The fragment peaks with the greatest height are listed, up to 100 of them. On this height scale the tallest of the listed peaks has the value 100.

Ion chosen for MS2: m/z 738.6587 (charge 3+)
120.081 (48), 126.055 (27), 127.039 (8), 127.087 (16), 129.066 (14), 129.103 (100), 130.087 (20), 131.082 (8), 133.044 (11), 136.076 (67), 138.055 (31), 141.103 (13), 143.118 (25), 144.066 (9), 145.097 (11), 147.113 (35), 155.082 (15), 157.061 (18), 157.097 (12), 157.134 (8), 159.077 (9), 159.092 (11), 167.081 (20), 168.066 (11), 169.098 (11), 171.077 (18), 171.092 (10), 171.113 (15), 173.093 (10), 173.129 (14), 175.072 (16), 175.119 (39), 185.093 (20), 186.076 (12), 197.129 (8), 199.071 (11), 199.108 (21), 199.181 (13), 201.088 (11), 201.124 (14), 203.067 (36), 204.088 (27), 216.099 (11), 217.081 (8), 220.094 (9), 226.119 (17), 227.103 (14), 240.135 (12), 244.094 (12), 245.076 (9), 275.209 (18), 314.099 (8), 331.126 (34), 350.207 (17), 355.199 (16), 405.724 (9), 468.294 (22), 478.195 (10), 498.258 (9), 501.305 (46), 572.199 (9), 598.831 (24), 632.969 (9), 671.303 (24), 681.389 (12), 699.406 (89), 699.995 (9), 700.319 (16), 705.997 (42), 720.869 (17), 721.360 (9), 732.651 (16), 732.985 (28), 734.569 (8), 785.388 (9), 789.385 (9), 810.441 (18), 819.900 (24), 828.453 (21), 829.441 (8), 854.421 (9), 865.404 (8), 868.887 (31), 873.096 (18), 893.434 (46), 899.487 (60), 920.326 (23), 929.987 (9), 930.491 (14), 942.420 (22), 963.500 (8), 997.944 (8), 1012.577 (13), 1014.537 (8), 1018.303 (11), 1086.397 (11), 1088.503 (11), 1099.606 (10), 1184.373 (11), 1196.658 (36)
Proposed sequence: SDQFS(ph)EDEPSIAEPTPEKK
Match confidence: very high, 99%
Elemental formula: C91H141N22O40P; Monoisotopic mass: 2212.9413 Da; Error: +5.9 ppm; Intensity explained: 63%; Cleavages seen: 14 of 18; Source protein: Hemolin (A0A8R2M820); Species: Bombyx mori; Order taken from the database: S1-D2, D7-E8, P14-T15, P16-E17
Fragment matches: {"imm. F": 120.08, "y1-H2O": 129.10, "y1-NH3": 130.09, "y1": 147.11, "internal PS-CO": 157.10, "internal PS-H2O": 167.08, "internal PT-CO": 171.11, "internal AE-CO": 173.09, "internal SI-CO": 173.13, "a2": 175.07, "internal PS": 185.09, "internal PT": 199.11, "internal AE": 201.09, "internal SI": 201.12, "b2": 203.07, "internal DQ-CO": 216.10, "internal ED-CO": 217.08, "internal EP": 227.10, "internal DQ": 244.09, "internal ED": 245.08, "y2": 275.21, "b3-NH3": 314.10, "b3": 331.13, "y6++": 350.21, "internal PEK": 355.20, "y7-H2O++": 405.72, "b4": 478.20, "internal PSIAE": 498.26, "y4": 501.31, "y11++": 598.83, "y17+++": 671.30, "y6-H2O": 681.39, "y6": 699.41, "precursor-H3PO4+++": 706.00, "y13++": 720.87, "precursor-H2O+++": 732.65, "precursor-NH3+++": 732.99, "y14++": 785.39, "y7-H2O": 810.44, "y15-H3PO4++": 819.90, "y7": 828.45, "y15++": 868.89, "y16-H3PO4++": 893.43, "y8": 899.49, "b8-H3PO4": 920.33, "y16++": 942.42, "y17-NH3++": 997.94, "y9": 1012.58, "b8": 1018.30, "y10": 1099.61, "b10-H2O": 1184.37, "y11": 1196.66}

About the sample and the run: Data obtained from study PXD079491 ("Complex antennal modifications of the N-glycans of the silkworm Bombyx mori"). Source species: Bombyx mori. The sample: extract: HILIC glycopeptide enrichment, trypsin in-solution digest. The enzyme used for digestion was trypsin. Fragmentation was carried out by HCD, with Q Exactive HF as the instrument.